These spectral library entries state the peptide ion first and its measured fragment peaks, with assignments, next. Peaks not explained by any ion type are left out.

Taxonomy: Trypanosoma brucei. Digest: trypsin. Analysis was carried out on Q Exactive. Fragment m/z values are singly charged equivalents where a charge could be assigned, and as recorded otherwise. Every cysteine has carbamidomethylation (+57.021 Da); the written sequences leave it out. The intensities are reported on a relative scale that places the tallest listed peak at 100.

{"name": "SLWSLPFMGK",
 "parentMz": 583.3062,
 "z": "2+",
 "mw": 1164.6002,
 "peaks": [[159.092,100,"imm. W"],[173.129,98,"a2"],[579.296,88,"y5"],[779.408,33,"y7"],[129.102,19,"y1-H2O"],[692.375,14,"y6"],[147.112,14,"y1"],[120.081,8,"imm. F"],[335.175,8,"y3"],[201.124,8,"b2"],[130.086,7,"y1-NH3"]]}
P(correct): 99%

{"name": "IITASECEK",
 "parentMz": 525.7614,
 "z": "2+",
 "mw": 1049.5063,
 "peaks": [[824.346,100,"y7"],[199.181,63,"a2"],[652.261,20,"y5"],[227.176,18,"b2"],[129.103,18,"y1-H2O"],[723.298,16,"y6"],[436.186,13,"y3"],[937.434,11,"y8"],[147.113,7,"y1"],[919.418,6,"y8-H2O"],[130.086,5,"y1-NH3"],[145.097,5,"internal-TA-CO"],[806.334,5,"y7-H2O"],[290.082,4,"internal-EC"],[173.093,4,"internal-TA"],[565.225,3,"y4"]]}
P(correct): 99%